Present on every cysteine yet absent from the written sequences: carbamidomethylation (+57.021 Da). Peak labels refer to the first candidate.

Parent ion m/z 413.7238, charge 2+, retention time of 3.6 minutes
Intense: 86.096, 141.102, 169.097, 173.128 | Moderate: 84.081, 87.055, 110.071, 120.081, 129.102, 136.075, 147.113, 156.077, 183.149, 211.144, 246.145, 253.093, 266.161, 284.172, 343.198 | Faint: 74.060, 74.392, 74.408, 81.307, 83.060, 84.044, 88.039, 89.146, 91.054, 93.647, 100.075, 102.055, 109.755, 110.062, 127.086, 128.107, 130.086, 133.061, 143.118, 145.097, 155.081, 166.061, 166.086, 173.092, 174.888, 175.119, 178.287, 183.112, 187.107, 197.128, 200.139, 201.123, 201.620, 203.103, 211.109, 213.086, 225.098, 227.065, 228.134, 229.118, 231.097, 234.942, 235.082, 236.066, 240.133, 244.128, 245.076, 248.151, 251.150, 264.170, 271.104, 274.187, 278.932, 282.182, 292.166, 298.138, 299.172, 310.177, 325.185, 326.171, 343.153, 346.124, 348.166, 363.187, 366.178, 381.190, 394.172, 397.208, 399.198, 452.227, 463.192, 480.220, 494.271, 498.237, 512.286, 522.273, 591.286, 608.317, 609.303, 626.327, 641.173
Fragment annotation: 147.113 [y1], 284.172 [y2], 399.198 [y3], 512.286 [y4], 626.327 [y5], 201.123 [b2], 129.102 [y1-18], 130.086 [y1-17], 266.161 [y2-18], 381.190 [y3-18], 494.271 [y4-18], 608.317 [y5-18], 609.303 [y5-17], 183.112 [b2-18], 298.138 [b3-17], 173.128 [a2], 366.178 [int LDH], 480.220 [int NLDH], 84.081 [Imm-K-17], 86.096 [Imm-L/I], 87.055 [Imm-N], 88.039 [Imm-D], 110.071 [Imm-H]
Putative IDs:
* SLNLDHK | 80%
* anything else | 20%

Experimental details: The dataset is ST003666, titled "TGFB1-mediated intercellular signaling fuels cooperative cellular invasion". Origin (species): Homo sapiens. Conditioned media from leader and follower cultures; label-free LC-MS/MS proteomics on Orbitrap Fusion Lumos, searched against human UniProtKB/Swiss-Prot. Recorded for this sample: material: conditioned medium; strain: follower subpopulation. The protease used was trypsin. Instrument: Thermo Orbitrap Fusion Lumos Tribrid; fragmentation: HCD.